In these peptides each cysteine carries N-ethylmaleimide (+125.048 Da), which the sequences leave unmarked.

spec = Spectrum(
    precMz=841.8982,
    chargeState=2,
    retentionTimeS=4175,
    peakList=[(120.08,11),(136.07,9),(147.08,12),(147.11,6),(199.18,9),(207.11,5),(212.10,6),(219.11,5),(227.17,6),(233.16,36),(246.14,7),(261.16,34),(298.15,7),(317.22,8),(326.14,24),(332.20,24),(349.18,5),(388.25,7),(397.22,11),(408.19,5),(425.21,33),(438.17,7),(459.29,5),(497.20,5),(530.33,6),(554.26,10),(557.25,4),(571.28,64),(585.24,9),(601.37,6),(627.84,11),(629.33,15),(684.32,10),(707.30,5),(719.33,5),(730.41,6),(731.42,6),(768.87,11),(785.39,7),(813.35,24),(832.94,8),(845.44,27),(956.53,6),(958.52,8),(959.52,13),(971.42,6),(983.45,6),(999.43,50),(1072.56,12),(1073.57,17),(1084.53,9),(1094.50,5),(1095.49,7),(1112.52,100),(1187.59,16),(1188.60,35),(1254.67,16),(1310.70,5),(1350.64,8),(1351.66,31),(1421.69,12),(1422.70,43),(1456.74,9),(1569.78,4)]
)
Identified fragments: [(1112.52, "b9"), (571.28, "y5"), (999.43, "b8"), (425.21, "PNNV internal"), (813.35, "b7"), (326.14, "PNN internal"), (147.08, "y1"), (768.87, "b13++"), (120.08, "F immonium"), (684.32, "b6"), (554.26, "y5-NH3"), (585.24, "b5"), (1084.53, "a9"), (246.14, "y2"), (438.17, "b4"), (1095.49, "b9-NH3"), (1094.50, "b9-H2O"), (719.33, "b12++"), (557.25, "a5")]
Ranked matches: {"NADHFVEWIPNNVQ": "99%"}
Mods: none | Molecular formula: C76H107N21O23 | Theoretical neutral mass: 1681.7849 Da | Share of listed intensity explained: 43% | Bond coverage: 8 of 13 | Observed mass: 1681.782 Da | Order not fixed by the main ion series: N1-H4, P10-N12

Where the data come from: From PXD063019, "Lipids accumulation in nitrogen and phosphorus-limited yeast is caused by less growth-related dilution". Species in the dataset: Yarrowia lipolytica and Rhodotorula toruloides. Recorded for this sample: strain: IFO0880; material: cells; method: label-free data-dependent acquisition, Orbitrap Fusion Lumos. The peptides result from digestion with trypsin. Peptide fragmentation: HCD.